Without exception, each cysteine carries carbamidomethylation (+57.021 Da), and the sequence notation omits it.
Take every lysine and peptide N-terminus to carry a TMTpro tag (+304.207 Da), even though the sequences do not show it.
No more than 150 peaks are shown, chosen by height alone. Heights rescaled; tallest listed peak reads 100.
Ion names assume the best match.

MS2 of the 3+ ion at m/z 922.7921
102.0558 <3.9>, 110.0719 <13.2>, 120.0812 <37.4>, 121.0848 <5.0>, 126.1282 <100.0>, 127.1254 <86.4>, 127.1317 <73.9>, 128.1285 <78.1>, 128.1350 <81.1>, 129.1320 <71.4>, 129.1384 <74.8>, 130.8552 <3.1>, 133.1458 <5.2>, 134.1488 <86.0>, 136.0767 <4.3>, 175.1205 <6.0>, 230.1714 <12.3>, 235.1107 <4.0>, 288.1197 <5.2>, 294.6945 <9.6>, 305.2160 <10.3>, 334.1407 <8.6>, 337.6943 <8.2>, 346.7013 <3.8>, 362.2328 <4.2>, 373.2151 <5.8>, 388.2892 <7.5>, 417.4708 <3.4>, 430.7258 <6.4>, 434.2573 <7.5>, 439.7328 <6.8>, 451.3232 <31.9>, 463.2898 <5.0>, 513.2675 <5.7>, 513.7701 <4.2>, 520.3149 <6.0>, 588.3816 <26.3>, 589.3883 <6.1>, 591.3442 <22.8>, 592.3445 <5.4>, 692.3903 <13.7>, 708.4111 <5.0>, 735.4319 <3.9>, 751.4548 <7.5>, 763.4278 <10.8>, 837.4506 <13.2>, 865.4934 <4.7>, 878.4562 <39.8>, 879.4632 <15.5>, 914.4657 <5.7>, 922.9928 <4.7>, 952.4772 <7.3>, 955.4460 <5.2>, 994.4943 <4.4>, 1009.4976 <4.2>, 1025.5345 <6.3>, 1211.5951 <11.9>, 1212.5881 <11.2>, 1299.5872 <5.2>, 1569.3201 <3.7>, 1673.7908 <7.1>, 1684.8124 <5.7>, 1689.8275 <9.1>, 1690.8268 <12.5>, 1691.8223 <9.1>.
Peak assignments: y1 = 451.3232; y2 = 588.3816; y2++ = 294.6945; y3 = 751.4548; y4 = 865.4934; b1 = 362.2328; b2 = 463.2898; b3 = 520.3149; b4 = 591.3442; b5 = 692.3903; b6 = 763.4278; b7 = 878.4562; b8 = 1025.5345; b10 = 1211.5951; a6 = 735.4319; int(TAD) = 288.1197; int(ADF) = 334.1407; E immonium = 102.0558; H immonium = 110.0719; F immonium = 120.0812; Y immonium = 136.0767; cleaved tag = 305.2160; reporter = 126.1282; reporter = 127.1254; reporter = 127.1317; reporter = 128.1285; reporter = 128.1350; reporter = 129.1320; reporter = 129.1384; reporter = 133.1458; reporter = 134.1488; F immonium isotope = 121.0848; y2 isotope = 589.3883; b4 isotope = 592.3445; b7 isotope = 879.4632; b10 isotope = 1212.5881
Possible identities:
1) GTGATADFADVAEDFENYHK	confident, 99%
Modifications: only the fixed ones; Formula: C110[13C]14H182N26[15N]4O41; Explained intensity: 84%; Cleavages seen: 13 of 19; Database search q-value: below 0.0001; Residues the ladder does not order: A9-D10, V11-E16

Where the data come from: Origin (species): Mus musculus. Conditions of this sample: material: medial prefrontal cortex. Protease used: trypsin. Instrument used: Orbitrap Fusion Lumos.